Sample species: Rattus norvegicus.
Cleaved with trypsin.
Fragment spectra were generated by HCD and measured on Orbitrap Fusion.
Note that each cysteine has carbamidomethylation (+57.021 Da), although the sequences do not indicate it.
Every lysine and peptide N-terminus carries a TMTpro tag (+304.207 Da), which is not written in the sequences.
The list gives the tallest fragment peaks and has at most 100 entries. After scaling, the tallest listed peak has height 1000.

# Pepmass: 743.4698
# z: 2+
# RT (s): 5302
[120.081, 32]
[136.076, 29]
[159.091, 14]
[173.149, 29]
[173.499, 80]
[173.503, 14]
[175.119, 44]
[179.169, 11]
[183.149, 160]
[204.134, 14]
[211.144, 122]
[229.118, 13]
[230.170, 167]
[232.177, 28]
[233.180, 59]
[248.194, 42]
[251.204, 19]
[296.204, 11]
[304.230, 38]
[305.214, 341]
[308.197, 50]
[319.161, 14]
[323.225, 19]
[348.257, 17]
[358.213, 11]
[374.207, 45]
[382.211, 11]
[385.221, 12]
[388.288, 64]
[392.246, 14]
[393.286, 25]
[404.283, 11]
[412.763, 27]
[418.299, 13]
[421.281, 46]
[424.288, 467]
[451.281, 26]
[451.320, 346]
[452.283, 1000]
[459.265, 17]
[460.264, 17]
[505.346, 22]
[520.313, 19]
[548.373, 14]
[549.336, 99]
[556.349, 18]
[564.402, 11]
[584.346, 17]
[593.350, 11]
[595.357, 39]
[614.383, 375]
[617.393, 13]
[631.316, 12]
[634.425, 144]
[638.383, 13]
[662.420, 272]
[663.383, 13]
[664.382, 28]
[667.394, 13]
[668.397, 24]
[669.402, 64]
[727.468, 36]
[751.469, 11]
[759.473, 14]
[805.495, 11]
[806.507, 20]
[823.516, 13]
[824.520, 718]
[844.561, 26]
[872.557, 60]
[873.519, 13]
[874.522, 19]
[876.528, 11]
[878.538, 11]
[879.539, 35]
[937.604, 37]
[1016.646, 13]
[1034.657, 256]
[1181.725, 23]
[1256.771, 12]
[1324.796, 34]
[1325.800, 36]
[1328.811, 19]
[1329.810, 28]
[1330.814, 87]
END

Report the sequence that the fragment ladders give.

For the precursor at m/z 743.4698 in charge state 2+, the neutral mass is 1484.925 Da.

Reading from the C-terminal end, the y series starts at water plus a proton (19.018):
y1 451.320: +432.302 = K(+304.21)
y2 614.383: +163.063 = Y
y3 727.468: +113.085 = L/I
y4 824.520: +97.052 = P
y5 937.604: +113.084 = L/I
y6 1034.657: +97.053 = P
The gap from the last y ion to the whole peptide (MH+) is 451.28, which corresponds to F with the terminal +304.21

b ions in order from the N-terminus, measured from a proton (1.007):
b1 452.283: +451.276 = F with the terminal +304.21
b2 549.336: +97.053 = P
b3 662.420: +113.084 = L/I
b4 759.473: +97.053 = P
b5 872.557: +113.084 = L/I
Beyond the last b ion, up to the whole peptide (MH+, less water): 595.36 = perhaps K(+304.21) + Y (order unknown)

So the match is FPLPIYK, and its mass works out to 1484.925 Da. The masses do not tell L from I, so that choice is not read from the ladders.

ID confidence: very strong, 99%
Annotation: imm(F) (120.081), imm(Y) (136.076), int PL-CO (183.149), int PL (211.144), tag ion (305.214), int PLP (308.197), int PIY (374.207), y4^2+ (412.763), int PLPI (421.281), a1 (424.288), y1 (451.320), b1 (452.283), b2 (549.336), int PLPIY (584.346), y2 (614.383), a3 (634.425), b3 (662.420), y3 (727.468), b4 (759.473), y4-H2O (806.507), y4 (824.520), a5 (844.561), b5 (872.557), y5 (937.604), y6 (1034.657)